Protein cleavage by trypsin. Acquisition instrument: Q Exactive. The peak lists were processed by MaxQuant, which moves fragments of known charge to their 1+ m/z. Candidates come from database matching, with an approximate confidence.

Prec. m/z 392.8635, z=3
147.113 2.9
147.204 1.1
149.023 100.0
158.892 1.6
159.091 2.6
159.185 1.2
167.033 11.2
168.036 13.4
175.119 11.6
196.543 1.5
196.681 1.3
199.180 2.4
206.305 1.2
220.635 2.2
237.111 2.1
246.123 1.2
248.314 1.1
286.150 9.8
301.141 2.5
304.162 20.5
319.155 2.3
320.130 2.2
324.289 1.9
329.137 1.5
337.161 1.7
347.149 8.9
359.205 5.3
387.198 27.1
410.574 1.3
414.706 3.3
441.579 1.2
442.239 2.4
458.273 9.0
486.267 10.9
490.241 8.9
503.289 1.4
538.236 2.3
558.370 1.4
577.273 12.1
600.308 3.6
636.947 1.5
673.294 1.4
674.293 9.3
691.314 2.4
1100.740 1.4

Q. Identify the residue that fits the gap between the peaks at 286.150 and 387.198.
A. A gap of 101.048 fits threonine (T), residue mass 101.048.

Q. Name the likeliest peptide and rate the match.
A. RETVNSWER
Confidence in the match: 0.99

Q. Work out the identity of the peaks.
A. {"Imm-W": 159.091, "y(1)+": 175.119, "y(3)-NH3++": 237.111, "b(2)+": 286.150, "y(2)+": 304.162, "y(5)-H2O++": 337.161, "a(3)+": 359.205, "b(3)+": 387.198, "a(4)+": 458.273, "b(4)+": 486.267, "y(3)+": 490.241, "y(4)+": 577.273, "b(5)+": 600.308, "y(5)-NH3+": 674.293, "y(5)+": 691.314}

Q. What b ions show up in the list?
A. b2, b3, b4 and b5.

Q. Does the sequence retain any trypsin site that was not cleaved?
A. The number of missed sites is 1: after R1.

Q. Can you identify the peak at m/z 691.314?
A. The ion y(5)+ gives the peak at m/z 691.314; it corresponds to the last 5 residues (NSWER), charge 1+.

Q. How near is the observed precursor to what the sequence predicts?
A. Theoretical m/z = 392.8634, thus error = +0.3 ppm.